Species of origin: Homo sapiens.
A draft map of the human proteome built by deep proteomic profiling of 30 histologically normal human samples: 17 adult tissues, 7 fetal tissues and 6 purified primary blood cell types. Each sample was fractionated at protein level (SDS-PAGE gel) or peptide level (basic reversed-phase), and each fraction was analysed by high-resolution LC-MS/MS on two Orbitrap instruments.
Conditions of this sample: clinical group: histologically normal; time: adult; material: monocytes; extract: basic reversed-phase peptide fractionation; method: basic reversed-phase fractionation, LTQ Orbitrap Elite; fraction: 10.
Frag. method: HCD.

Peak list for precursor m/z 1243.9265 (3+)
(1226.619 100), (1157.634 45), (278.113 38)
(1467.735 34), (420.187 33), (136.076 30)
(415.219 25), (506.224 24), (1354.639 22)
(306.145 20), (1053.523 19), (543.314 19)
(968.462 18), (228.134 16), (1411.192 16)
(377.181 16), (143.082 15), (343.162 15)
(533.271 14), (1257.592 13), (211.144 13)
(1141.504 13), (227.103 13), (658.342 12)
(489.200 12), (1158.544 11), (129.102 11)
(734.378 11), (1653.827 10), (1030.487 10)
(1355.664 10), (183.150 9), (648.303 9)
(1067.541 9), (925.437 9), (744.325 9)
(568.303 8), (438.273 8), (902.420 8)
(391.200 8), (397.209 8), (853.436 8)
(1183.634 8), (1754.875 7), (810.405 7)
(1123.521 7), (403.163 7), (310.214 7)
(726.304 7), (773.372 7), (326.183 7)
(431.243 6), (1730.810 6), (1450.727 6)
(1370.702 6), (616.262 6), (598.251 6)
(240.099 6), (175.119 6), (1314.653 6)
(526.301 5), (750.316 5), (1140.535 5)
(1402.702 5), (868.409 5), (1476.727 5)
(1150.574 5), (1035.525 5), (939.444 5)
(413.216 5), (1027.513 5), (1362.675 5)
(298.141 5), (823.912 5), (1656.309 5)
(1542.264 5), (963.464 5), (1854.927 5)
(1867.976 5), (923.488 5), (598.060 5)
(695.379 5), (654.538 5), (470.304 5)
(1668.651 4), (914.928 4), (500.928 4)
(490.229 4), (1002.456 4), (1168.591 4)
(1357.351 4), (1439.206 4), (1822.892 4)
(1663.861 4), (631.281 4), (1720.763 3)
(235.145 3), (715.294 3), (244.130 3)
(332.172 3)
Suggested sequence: [+43.0058]-VYNLDFNPPHVHGIDDVTGEPLVQQEDDKPEAV
How sure: firm
PTMs: carbamylation on the N-terminus
Molecular formula: C164H245N43O57
Precursor mass error: -0.5 ppm
Matched intensity: 46%
Backbone bonds with an ion: 21 of 32
Protein: Adenylate kinase 4, mitochondrial (AK4, P27144)
Species: Homo sapiens
Precursor neutral mass: 3728.758 Da
Stretches of unproven order: F6-N7, P9-H12, G13-I14, D15-V17, G19-E20, P30-V33
Ion assignments:
415.22 → y4
543.31 → y5
658.34 → y6
773.37 → y7
902.42 → y8
1030.49 → y9
1158.54 → y10
1257.59 → y11
1370.70 → y12
1467.74 → y13
734.38 → y13^2
1653.83 → y15
1754.88 → y16
1362.68 → y25^2
1411.19 → y26^2
143.08 → b1
306.15 → b2
420.19 → b3
533.27 → b4
648.30 → b5
1476.73 → b12
823.91 → b14^2
397.21 → y4-18
526.30 → y5-17
1140.54 → y10-18
1141.50 → y10-17
1450.73 → y13-17
1402.70 → y26-17^2
403.16 → b3-17
631.28 → b5-17
1123.52 → b20-17^2
298.14 → internal-PEA
310.21 → internal-PLV
332.17 → internal-PPH
343.16 → internal-NLD
391.20 → internal-YNL
431.24 → internal-PPHV
438.27 → internal-PLVQ
490.23 → internal-NLDF
506.22 → internal-YNLD
568.30 → internal-PPHVH
695.38 → internal-PLVQQE
136.08 → immonium Y